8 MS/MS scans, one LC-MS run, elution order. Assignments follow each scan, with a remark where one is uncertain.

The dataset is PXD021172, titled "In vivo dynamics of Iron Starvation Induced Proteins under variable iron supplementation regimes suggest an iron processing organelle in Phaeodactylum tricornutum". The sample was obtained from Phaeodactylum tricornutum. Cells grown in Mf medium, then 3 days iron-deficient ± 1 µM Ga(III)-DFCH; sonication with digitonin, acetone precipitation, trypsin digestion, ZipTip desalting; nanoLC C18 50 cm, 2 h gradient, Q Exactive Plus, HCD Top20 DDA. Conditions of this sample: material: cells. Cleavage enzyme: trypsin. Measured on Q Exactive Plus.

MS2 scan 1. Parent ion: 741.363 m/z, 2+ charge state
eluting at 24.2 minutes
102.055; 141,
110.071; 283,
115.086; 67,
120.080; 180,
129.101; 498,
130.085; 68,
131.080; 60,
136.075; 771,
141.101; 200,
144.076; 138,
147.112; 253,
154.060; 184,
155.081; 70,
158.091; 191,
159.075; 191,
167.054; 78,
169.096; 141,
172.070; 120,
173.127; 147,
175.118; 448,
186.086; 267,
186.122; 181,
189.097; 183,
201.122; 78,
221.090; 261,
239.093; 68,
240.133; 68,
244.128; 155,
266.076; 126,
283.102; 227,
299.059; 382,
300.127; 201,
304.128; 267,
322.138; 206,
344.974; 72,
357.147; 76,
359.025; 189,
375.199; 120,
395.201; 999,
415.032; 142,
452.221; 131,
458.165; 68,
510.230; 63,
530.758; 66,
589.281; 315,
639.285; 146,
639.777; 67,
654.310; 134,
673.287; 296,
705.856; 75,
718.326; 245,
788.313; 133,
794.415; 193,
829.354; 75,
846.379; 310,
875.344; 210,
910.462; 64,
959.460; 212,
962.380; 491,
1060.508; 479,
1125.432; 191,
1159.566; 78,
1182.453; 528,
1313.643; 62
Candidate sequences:
#1 YGTVTLQEHYNR with an M+1 precursor (confidence 99%)
Peak annotations: 175.118 -> y1 +R, 452.221 -> y3 +YN, 589.281 -> y4 +H, 718.326 -> y5 +E, 846.379 -> y6 +Q, 959.460 -> y7 +L, 1060.508 -> y8 +T, 530.758 -> y8^2+, 1159.566 -> y9 +V, 221.090 -> b2 +YG, 322.138 -> b3 +T, 158.091 -> y1-17, 829.354 -> y6-17, 304.128 -> b3-18, 102.055 -> imm(E), 110.071 -> imm(H), 136.075 -> imm(Y)

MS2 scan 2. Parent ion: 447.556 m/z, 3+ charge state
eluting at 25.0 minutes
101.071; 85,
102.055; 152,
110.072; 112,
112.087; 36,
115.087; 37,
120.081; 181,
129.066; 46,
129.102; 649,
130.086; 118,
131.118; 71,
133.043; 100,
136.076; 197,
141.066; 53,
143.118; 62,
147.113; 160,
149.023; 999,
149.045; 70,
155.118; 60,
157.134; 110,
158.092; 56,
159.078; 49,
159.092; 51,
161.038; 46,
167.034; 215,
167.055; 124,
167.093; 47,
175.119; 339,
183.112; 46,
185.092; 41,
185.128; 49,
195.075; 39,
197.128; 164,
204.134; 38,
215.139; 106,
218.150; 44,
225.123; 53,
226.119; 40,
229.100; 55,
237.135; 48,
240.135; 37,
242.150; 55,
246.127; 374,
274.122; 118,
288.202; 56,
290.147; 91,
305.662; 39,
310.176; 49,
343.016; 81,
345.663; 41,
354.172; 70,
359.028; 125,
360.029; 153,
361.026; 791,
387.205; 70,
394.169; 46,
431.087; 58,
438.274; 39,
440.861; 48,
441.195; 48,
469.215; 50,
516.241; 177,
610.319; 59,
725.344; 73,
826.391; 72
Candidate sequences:
#1 C[+57.0215]LLQTN[+0.9840]GDKYK (confidence 99%)
Peak annotations: 147.113 -> y1 +K, 310.176 -> y2 +Y, 438.274 -> y3 +K, 610.319 -> y5 +GD, 305.662 -> y5^2+, 725.344 -> y6 +N[+0.9840], 826.391 -> y7 +T, 274.122 -> b2 +C[+57.0215]L, 387.205 -> b3 +L, 516.241 -> b9^2+, 129.102 -> y1-18, 130.086 -> y1-17, 354.172 -> y6-18^2+, 469.215 -> y8-17^2+, 133.043 -> a1, 246.127 -> a2, 101.071 -> imm(Q), 136.076 -> imm(Y)

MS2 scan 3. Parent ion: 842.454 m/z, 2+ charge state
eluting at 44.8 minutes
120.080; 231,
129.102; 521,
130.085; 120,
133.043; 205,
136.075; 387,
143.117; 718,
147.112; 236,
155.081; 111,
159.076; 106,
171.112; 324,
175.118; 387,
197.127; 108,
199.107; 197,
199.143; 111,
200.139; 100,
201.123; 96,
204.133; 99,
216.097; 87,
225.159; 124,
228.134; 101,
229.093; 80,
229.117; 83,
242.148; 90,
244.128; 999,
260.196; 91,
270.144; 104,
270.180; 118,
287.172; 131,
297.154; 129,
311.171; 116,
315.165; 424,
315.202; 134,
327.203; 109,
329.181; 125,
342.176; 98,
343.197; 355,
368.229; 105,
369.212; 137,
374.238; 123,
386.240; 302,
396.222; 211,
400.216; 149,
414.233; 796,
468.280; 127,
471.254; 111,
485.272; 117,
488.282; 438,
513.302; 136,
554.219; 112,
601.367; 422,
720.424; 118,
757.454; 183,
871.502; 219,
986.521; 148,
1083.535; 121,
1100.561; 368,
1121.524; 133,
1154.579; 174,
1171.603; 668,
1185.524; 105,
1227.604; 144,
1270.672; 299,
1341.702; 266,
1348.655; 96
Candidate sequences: none found

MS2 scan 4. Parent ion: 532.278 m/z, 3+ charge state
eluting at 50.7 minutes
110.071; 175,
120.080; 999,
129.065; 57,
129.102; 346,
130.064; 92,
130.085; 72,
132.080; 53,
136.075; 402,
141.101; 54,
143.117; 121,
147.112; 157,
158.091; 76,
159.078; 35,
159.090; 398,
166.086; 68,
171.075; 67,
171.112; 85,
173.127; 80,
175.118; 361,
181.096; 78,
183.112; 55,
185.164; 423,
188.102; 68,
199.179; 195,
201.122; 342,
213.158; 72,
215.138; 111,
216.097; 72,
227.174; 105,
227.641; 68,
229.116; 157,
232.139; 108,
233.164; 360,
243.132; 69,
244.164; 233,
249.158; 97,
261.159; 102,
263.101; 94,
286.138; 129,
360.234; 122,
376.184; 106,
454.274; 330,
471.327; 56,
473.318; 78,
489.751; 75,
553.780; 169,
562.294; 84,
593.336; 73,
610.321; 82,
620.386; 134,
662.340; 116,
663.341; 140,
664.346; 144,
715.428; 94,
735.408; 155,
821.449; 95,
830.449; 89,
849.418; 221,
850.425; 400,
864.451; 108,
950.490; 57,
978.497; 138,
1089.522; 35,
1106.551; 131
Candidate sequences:
#1 LFDLGANEDFIK[+57.0215]R (confidence 75%)
Peak annotations: 175.118 -> y1 +R, 360.234 -> y2 +K[+57.0215], 473.318 -> y3 +I, 620.386 -> y4 +F, 735.408 -> y5 +D, 864.451 -> y6 +E, 978.497 -> y7 +N, 489.751 -> y7^2+, 1106.551 -> y9 +GA, 553.780 -> y9^2+, 610.321 -> y10^2+ +L, 261.159 -> b2 +LF, 376.184 -> b3 +D, 158.091 -> y1-17, 1089.522 -> y9-17, 233.164 -> a2, 286.138 -> DLG internal, 120.080 -> imm(F)

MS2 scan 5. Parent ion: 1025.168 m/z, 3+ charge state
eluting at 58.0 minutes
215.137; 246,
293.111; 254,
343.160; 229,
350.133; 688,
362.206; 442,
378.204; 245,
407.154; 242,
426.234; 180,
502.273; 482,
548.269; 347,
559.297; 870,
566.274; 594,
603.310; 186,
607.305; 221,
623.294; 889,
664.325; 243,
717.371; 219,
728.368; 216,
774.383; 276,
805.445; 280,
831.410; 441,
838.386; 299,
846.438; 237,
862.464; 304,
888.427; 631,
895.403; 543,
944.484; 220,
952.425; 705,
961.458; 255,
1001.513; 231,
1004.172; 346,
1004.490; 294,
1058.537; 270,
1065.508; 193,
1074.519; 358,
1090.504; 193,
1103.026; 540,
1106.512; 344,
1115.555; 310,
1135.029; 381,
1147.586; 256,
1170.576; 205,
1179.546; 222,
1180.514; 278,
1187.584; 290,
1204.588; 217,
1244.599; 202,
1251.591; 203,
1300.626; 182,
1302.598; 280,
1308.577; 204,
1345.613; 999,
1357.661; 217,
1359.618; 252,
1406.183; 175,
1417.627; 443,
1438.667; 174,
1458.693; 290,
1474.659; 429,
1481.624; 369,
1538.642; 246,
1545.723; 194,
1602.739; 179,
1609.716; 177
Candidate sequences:
#1 VVYEGWKGGLDFLKDDENINSQPFM[+15.9949]R (confidence 35%)
Peak annotations: 566.274 -> y4, 895.403 -> y7 +NSQ, 1481.624 -> y12, 1609.716 -> y13 +K, 1106.512 -> y19^2+, 1170.576 -> y20^2+ +K, 362.206 -> b3 +VVY, 548.269 -> b5 +EG, 1204.588 -> b11, 502.273 -> y4-64, 831.410 -> y7-64, 944.484 -> y8-64, 1058.537 -> y9-64, 1302.598 -> y11-64, 1417.627 -> y12-64, 1545.723 -> y13-64, 1074.519 -> y19-64^2+

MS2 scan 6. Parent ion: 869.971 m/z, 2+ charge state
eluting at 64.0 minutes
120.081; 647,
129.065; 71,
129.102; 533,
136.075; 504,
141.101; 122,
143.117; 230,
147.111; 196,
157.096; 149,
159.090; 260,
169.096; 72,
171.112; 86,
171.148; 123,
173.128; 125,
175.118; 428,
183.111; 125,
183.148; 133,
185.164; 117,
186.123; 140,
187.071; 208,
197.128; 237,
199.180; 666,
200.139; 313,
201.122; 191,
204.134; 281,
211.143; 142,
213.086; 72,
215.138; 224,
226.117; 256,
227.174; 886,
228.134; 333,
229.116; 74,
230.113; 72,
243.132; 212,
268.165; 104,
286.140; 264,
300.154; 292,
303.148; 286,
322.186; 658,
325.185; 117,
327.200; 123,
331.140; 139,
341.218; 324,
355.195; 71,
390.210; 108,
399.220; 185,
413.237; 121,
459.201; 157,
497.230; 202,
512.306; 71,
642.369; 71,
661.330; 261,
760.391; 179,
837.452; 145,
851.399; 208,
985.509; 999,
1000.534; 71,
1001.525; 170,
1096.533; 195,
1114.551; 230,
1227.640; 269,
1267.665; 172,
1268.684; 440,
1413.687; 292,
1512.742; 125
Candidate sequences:
#1 LLVGEIEPQVGD[+57.0215]VWK (confidence 30%)
#2 LLVGEIEPQVGDVWK[+57.0215] (confidence 25%)
The doubt is over which residue is modified.
Peak annotations (best match): 147.111 -> y1 +K, 661.330 -> y5, 760.391 -> y6 +V, 985.509 -> y8 +PQ, 1114.551 -> y9 +E, 1227.640 -> y10 +I, 1413.687 -> y12 +GE, 1512.742 -> y13 +V, 227.174 -> b2 +LL, 512.306 -> b5 +VGE, 129.102 -> y1-18, 1096.533 -> y9-18, 199.180 -> a2, 286.140 -> VGE internal, 300.154 -> GEI internal, 325.185 -> PQV internal, 399.220 -> LVGE internal, 159.090 -> imm(W)

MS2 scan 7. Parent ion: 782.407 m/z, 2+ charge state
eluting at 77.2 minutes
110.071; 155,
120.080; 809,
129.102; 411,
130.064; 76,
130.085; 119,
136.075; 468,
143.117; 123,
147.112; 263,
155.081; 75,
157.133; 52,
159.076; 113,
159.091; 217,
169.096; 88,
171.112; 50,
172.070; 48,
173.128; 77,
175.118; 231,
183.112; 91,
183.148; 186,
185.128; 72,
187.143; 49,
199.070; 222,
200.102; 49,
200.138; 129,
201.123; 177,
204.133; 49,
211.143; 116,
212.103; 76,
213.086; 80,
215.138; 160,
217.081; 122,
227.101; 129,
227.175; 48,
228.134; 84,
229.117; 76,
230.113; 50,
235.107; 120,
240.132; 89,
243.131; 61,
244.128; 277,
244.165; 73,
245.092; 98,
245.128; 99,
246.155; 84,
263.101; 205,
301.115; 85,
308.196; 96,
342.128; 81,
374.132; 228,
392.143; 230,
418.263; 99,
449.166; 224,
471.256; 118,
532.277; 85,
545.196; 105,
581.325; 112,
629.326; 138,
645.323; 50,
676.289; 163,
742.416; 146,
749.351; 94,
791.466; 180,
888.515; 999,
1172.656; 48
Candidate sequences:
#1 [+27.9949]-FSEGNLPPIYSAIK (confidence 75%)
#2 FS[+27.9949]EGNLPPIYSAIK (confidence 10%)
The doubt is over which residue is modified.
Peak annotations (best match): 147.112 -> y1 +K, 418.263 -> y4 +SAI, 581.325 -> y5 +Y, 791.466 -> y7 +PI, 888.515 -> y8 +P, 1172.656 -> y11 +GNL, 263.101 -> b2 +[+27.9949]-FS, 392.143 -> b3 +E, 449.166 -> b4 +G, 676.289 -> b6 +NL, 129.102 -> y1-18, 130.085 -> y1-17, 245.092 -> b2-18, 374.132 -> b3-18, 545.196 -> b5-18, 235.107 -> a2, 157.133 -> AI-28 internal, 159.076 -> SA internal, 172.070 -> GN internal, 183.148 -> LP-28 internal, 185.128 -> AI internal, 199.070 -> SE-18 internal, 200.138 -> NL-28 internal, 211.143 -> LP internal, 217.081 -> SE internal, 228.134 -> NL internal, 301.115 -> EGN internal, 308.196 -> LPP internal, 471.256 -> PPIY internal, 629.326 -> PPIYSA internal, 120.080 -> imm(F), 136.075 -> imm(Y)

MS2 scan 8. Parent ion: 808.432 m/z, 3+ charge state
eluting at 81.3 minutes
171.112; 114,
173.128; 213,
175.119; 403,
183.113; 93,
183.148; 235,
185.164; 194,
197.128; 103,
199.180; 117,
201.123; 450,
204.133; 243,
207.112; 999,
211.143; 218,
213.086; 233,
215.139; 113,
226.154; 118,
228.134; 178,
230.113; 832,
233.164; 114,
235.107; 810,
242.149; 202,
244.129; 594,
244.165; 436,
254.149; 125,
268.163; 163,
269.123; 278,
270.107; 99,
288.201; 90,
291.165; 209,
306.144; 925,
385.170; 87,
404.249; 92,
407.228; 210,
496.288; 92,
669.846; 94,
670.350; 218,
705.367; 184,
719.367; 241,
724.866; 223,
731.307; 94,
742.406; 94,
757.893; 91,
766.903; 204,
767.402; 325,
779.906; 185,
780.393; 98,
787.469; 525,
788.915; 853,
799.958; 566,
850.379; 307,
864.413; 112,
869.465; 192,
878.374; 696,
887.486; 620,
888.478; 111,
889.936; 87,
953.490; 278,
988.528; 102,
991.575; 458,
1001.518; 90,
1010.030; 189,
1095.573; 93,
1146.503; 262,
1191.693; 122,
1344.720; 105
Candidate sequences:
#1 SFAVLTLDPALTVAVPEGTVISGK plus a potassium ion in place of a proton (+37.956 Da), site not determined (confidence 40%)
Peak annotations: 204.133 -> y2 +GK, 291.165 -> y3 +S, 404.249 -> y4 +I, 887.486 -> y9, 953.490 -> y19^2+, 1010.030 -> y20^2+ +L, 235.107 -> b2 +SF, 306.144 -> b3 +A, 869.465 -> y9-18, 1001.518 -> y20-17^2+, 207.112 -> a2, 268.163 -> AVP internal, 385.170 -> PEGT internal